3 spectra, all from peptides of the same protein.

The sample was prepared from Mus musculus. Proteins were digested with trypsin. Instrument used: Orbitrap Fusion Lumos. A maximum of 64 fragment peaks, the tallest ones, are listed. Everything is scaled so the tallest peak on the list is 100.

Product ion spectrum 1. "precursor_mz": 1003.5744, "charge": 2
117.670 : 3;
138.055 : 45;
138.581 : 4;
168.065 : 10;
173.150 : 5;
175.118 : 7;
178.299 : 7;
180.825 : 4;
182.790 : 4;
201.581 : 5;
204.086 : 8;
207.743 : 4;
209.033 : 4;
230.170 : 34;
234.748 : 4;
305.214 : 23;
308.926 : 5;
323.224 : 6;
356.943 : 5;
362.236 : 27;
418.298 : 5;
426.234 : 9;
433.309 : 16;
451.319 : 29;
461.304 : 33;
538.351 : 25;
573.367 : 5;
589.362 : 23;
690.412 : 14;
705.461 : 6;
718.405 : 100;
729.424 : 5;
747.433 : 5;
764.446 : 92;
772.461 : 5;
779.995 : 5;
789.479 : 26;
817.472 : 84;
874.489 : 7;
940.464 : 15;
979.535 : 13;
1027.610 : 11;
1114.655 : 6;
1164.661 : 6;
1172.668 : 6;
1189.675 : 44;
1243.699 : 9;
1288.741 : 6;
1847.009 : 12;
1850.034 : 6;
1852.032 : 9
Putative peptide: (tmtpro)-GVQEVPLSQPESK(tmtpro)
Posterior probability: 0.99
Lower-ranked matches: nothing close
Explained peaks: 451.319 is y1 +K(tmtpro), 538.351 is y2 +S, 764.446 is y4 +PE, 979.535 is y6 +SQ, 1189.675 is y8 +PL, 1288.741 is y9 +V, 362.236 is b1 +(tmtpro)-G, 461.304 is b2 +V, 589.362 is b3 +Q, 718.405 is b4 +E, 817.472 is b5 +V, 1027.610 is b7 +PL, 874.489 is y5-H2O, 433.309 is a2, 690.412 is a4, 789.479 is a5, 426.234 is int(PLSQ), 305.214 is tag ion

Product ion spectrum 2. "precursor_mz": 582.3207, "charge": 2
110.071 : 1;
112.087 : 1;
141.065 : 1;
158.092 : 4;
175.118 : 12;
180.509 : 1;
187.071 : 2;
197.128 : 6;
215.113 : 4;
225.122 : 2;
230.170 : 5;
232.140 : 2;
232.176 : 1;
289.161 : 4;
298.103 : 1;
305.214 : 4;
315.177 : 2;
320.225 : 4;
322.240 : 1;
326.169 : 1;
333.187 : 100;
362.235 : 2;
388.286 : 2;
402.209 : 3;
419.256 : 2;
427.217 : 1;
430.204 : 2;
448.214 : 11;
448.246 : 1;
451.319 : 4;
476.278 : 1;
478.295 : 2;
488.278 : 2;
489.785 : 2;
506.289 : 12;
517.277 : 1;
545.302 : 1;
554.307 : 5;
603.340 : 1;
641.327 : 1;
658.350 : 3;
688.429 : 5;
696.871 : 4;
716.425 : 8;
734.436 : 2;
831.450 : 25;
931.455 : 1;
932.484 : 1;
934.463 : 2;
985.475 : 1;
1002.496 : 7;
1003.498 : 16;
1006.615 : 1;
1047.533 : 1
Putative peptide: (tmtpro)-GGSPLN(deam)TGR
Posterior probability: 0.99
Lower-ranked matches: nothing close
Explained peaks: 175.118 is y1 +R, 232.140 is y2 +G, 333.187 is y3 +T, 448.214 is y4 +N(deam), 658.350 is y6 +PL, 362.235 is b1 +(tmtpro)-G, 419.256 is b2 +G, 506.289 is b3 +S, 603.340 is b4 +P, 716.425 is b5 +L, 831.450 is b6 +N(deam), 158.092 is y1-NH3, 215.113 is y2-NH3, 315.177 is y3-H2O, 430.204 is y4-H2O, 641.327 is y6-NH3, 488.278 is b3-H2O, 478.295 is a3, 688.429 is a5, 326.169 is int(PLN(deam)), 427.217 is int(PLN(deam)T), 112.087 is Imm-R-NH3, 305.214 is tag ion

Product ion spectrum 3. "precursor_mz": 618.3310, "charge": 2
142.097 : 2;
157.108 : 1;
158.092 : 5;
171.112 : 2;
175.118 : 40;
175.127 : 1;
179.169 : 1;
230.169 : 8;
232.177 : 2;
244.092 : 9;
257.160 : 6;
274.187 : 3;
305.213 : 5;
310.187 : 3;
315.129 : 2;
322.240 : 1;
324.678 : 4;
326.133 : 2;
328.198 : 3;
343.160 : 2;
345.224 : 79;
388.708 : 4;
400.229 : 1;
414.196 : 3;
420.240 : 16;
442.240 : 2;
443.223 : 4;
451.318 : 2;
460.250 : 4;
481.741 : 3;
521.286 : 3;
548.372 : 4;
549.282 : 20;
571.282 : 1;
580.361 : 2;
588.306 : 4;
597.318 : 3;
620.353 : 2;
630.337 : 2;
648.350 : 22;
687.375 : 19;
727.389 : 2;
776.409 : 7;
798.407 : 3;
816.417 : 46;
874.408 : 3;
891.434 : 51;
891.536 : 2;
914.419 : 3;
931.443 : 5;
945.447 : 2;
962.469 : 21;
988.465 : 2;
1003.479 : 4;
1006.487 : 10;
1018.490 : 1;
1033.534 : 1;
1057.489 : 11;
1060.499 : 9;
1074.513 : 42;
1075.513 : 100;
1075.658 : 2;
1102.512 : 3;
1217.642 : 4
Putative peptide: (tmtpro)-DEVQN(deam)AVR
Posterior probability: 0.99
Lower-ranked matches: nothing close
Explained peaks: 175.118 is y1 +R, 274.187 is y2 +V, 345.224 is y3 +A, 460.250 is y4 +N(deam), 588.306 is y5 +Q, 687.375 is y6 +V, 816.417 is y7 +E, 420.240 is b1 +(tmtpro)-D, 549.282 is b2 +E, 648.350 is b3 +V, 776.409 is b4 +Q, 891.434 is b5 +N(deam), 962.469 is b6 +A, 157.108 is y1-H2O, 158.092 is y1-NH3, 257.160 is y2-NH3, 328.198 is y3-NH3, 442.240 is y4-H2O, 443.223 is y4-NH3, 571.282 is y5-NH3, 798.407 is y7-H2O, 630.337 is b3-H2O, 874.408 is b5-NH3, 945.447 is b6-NH3, 521.286 is a2, 620.353 is a3, 171.112 is int(AV), 244.092 is int(QN(deam)), 315.129 is int(QN(deam)A), 343.160 is int(VQN(deam)), 414.196 is int(VQN(deam)A), 305.213 is tag ion

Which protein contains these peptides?
Collagen alpha-3(VI) chain (Col6a3, E9PWQ3).